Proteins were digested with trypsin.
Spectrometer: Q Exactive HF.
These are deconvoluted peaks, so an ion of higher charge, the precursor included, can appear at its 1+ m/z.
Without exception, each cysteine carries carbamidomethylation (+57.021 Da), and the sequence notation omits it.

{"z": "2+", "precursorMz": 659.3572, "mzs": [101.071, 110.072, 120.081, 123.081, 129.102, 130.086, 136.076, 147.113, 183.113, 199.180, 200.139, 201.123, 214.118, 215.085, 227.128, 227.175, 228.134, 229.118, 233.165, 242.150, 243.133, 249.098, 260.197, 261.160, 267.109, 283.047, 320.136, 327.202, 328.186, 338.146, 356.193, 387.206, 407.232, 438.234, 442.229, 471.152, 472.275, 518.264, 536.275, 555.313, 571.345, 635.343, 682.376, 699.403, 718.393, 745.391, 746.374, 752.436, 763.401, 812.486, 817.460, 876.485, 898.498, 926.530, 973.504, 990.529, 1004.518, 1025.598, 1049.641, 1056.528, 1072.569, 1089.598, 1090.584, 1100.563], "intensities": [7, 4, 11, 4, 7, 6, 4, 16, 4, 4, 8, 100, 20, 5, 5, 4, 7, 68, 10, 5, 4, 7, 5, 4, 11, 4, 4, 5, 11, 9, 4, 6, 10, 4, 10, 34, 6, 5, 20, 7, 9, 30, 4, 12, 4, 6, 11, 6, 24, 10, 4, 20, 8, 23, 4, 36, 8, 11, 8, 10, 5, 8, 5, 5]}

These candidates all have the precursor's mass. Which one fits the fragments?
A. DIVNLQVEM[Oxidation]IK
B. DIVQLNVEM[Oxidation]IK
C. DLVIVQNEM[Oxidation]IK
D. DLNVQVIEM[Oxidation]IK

Candidate A, DIVNLQVEM[Oxidation]IK.

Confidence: 99%
Annotated peaks:
| m/z | ion |
|---|---|
| 147.113 | y1 |
| 260.197 | y2 |
| 407.232 | y3 |
| 536.275 | y4 |
| 635.343 | y5 |
| 763.401 | y6 |
| 876.485 | y7 |
| 990.529 | y8 |
| 1089.598 | y9 |
| 229.118 | b2 |
| 328.186 | b3 |
| 442.229 | b4 |
| 555.313 | b5 |
| 129.102 | y1-H2O |
| 130.086 | y1-NH3 |
| 472.275 | y4-CH4SO |
| 518.264 | y4-H2O |
| 571.345 | y5-CH4SO |
| 699.403 | y6-CH4SO |
| 745.391 | y6-H2O |
| 746.374 | y6-NH3 |
| 812.486 | y7-CH4SO |
| 926.530 | y8-CH4SO |
| 973.504 | y8-NH3 |
| 1025.598 | y9-CH4SO |
| 1072.569 | y9-NH3 |
| 201.123 | a2 |
| 200.139 | internal NL-CO |
| 214.118 | internal VN |
| 228.134 | internal NL |
| 242.150 | internal LQ |
| 327.202 | internal IVN |
| 356.193 | internal NLQ |
| 101.071 | Q immonium |